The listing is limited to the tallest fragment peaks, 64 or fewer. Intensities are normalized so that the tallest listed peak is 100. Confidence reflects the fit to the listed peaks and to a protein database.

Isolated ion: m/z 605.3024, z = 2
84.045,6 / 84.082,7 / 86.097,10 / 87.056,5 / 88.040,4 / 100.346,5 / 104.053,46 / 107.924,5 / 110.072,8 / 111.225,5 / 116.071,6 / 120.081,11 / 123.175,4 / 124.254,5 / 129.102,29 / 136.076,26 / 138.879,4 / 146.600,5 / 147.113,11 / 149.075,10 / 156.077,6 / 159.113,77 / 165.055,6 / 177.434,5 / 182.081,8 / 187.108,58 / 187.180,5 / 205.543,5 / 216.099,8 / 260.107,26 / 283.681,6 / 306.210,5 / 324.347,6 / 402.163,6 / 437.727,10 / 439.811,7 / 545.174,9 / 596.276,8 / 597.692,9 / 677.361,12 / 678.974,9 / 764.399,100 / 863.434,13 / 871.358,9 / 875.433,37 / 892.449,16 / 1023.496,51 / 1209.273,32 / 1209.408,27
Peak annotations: 84.045 -> imm. Q-NH3, 84.082 -> imm. K-NH3, 86.097 -> imm. L/I, 104.053 -> imm. M, 129.102 -> y1-H2O+, 147.113 -> y1+, 159.113 -> a2+, 187.108 -> b2+, 216.099 -> internal QS, 260.107 -> internal MQ, 437.727 -> y8-H2O++, 677.361 -> y6+, 764.399 -> y7+, 875.433 -> y8-NH3+, 892.449 -> y8+, 1023.496 -> y9+
First choice: SVMQSGTQMIK - near certain
Mods: none; Error: +0.8 ppm; Backbone bonds with an ion: 5 of 10; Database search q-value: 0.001; From protein: 1-phosphatidylinositol 4,5-bisphosphate phosphodiesterase eta-1 (PLCH1, Q4KWH8); Taxon: Homo sapiens

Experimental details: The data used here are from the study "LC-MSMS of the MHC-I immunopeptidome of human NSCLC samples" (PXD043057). Taxon: Homo sapiens. Recorded for this sample: material: lung tumor tissue; clinical group: non-small cell lung carcinoma; extract: MHC class I immunoprecipitation (W6/32), eluted peptides. These are peptides measured without any protease digest. MS instrument: orbitrap.